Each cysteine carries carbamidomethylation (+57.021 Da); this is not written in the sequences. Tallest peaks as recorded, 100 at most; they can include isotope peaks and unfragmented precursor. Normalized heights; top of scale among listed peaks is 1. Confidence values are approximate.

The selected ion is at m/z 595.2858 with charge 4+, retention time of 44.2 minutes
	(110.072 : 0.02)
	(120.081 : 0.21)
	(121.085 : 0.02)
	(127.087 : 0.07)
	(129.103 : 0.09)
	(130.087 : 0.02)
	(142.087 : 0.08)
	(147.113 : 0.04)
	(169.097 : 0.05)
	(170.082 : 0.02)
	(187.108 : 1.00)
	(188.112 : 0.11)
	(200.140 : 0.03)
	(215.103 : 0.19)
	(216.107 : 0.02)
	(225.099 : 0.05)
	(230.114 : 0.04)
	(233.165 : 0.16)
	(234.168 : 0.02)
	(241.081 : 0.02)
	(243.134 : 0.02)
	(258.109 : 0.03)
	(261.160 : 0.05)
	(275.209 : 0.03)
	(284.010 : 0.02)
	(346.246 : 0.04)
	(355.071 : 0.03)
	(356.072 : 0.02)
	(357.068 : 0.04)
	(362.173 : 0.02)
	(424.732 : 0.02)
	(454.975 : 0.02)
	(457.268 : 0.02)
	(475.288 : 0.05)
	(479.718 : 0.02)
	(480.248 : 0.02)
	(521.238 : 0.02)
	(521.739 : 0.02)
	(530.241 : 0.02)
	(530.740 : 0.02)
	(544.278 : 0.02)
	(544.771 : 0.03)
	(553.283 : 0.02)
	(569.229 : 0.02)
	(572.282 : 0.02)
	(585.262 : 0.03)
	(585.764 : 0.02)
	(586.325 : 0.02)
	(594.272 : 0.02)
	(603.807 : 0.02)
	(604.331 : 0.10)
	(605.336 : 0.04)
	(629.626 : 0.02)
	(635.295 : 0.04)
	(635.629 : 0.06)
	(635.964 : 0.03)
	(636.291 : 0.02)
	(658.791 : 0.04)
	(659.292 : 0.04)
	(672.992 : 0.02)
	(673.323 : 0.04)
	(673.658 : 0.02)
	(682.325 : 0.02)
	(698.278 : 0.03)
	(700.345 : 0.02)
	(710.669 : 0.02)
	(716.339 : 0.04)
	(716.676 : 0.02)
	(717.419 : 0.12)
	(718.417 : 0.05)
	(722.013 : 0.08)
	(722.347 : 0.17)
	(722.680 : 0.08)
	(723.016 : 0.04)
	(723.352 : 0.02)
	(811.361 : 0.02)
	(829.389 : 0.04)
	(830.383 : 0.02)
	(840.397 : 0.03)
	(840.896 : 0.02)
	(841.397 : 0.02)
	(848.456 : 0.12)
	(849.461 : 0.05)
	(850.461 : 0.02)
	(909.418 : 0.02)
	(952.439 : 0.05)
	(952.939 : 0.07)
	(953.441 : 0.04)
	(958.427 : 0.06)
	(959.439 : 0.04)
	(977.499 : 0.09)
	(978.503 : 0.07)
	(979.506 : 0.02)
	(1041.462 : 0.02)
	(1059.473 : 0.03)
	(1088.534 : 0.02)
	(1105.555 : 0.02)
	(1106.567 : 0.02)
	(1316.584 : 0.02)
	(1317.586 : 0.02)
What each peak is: 147.113 [y1], 275.209 [y2], 346.246 [y3], 475.288 [y4], 604.331 [y5], 717.419 [y6], 848.456 [y7], 424.732 [y7++], 977.499 [y8], 1105.555 [y9], 553.283 [y9++], 603.807 [y10++], 840.397 [y14++], 635.295 [y16+++], 672.992 [y17+++], 722.013 [y18+++], 215.103 [b2], 362.173 [b3], 129.103 [y1-H2O], 130.087 [y1-NH3], 586.325 [y5-H2O], 480.248 [y8-H2O++], 1088.534 [y9-NH3], 544.771 [y9-NH3++], 544.278 [b5-H2O], 187.108 [a2], 200.140 [internal AK], 225.099 [internal SH], 230.114 [internal TQ], 233.165 [internal FI-CO], 243.134 [internal LE], 258.109 [internal QE], 261.160 [internal FI], 110.072 [imm H], 120.081 [imm F], 121.085 [imm F iso1], 188.112 [a2 iso1], 216.107 [b2 iso1], 234.168 [internal FI-CO iso1], 605.336 [y5 iso1], 635.629 [y16+++ iso1], 635.964 [y16+++ iso2], 673.323 [y17+++ iso1], 673.658 [y17+++ iso2], 718.417 [y6 iso1], 722.347 [y18+++ iso1], 722.680 [y18+++ iso2], 723.016 [y18+++ iso3], 840.896 [y14++ iso1], 841.397 [y14++ iso2], 849.461 [y7 iso1], 850.461 [y7 iso2], 978.503 [y8 iso1], 979.506 [y8 iso2], 1106.567 [y9 iso1]
Call: DVFISHSQEETQEMLEEAKK
Probability: 99%
Modified residues: none
Protein's organism: Homo sapiens
Observed mass: 2377.114 Da
Residues the ladder does not order: D1-V2, S5-H6, S7-E10

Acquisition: Derived from Homo sapiens. Fragmentation by HCD.